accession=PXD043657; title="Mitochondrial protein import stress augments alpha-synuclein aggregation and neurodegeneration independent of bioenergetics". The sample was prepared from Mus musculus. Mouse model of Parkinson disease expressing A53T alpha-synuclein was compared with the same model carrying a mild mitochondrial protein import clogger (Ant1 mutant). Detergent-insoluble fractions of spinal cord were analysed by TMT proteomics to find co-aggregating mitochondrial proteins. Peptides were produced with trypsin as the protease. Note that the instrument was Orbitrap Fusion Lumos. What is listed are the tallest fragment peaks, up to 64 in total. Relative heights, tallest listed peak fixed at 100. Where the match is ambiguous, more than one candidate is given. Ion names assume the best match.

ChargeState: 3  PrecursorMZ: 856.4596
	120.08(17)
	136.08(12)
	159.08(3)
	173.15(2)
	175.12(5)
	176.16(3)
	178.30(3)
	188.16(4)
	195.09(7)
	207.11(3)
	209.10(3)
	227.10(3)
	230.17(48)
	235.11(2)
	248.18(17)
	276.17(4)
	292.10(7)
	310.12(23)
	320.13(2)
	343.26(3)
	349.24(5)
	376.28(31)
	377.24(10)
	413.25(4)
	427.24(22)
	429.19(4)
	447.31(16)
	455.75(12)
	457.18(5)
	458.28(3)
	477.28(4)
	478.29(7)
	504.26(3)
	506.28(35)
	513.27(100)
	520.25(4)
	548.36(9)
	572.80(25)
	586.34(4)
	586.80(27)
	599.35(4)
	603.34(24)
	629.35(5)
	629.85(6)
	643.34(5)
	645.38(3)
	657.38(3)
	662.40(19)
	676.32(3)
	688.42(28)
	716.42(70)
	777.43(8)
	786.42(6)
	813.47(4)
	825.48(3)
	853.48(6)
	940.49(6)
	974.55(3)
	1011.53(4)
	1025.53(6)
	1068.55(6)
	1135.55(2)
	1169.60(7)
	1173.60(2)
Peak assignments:
- 376.28: y1
- 447.31: y2
- 548.36: y3
- 662.40: y4
- 777.43: y5
- 940.49: y6
- 1011.53: y7
- 1068.55: y8
- 1169.60: y9
- 377.24: b1
- 506.28: b2
- 603.34: b3
- 716.42: b4
- 853.48: b5
- 427.24: b5 2+
- 455.75: b6 2+
- 1025.53: b7
- 513.27: b7 2+
- 586.80: b8 2+
- 643.34: b9 2+
- 645.38: y4-NH3
- 504.26: b7-H2O 2+
- 349.24: a1
- 478.29: a2
- 688.42: a4
- 825.48: a5
- 159.08: int TG
- 195.09: int HG
- 207.11: int AY-CO
- 227.10: int EP
- 235.11: int AY
- 310.12: int HGD
- 320.13: int GDF
- 457.18: int HGDF
- 520.25: int PIHGD
- 120.08: immonium F
- 136.08: immonium Y
- 230.17: cleaved tag
ID: [+229.1629]-FEPIHGDFLLTGAYDNTAK[+229.1629] - 0.99
Mods: a TMT 6/10/11-plex tag on the N-terminus and a TMT 6/10/11-plex tag on K19 | Calculated mass: 2566.3473 Da | Precursor error: +3.8 ppm | Bonds covered: 18 of 18 | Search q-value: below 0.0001 | Protein match: U4/U6 small nuclear ribonucleoprotein Prp4 (Prpf4, Q9DAW6) | Location: 456-474 | Observed mass: 2566.357 Da | Order not shown by the fragments: none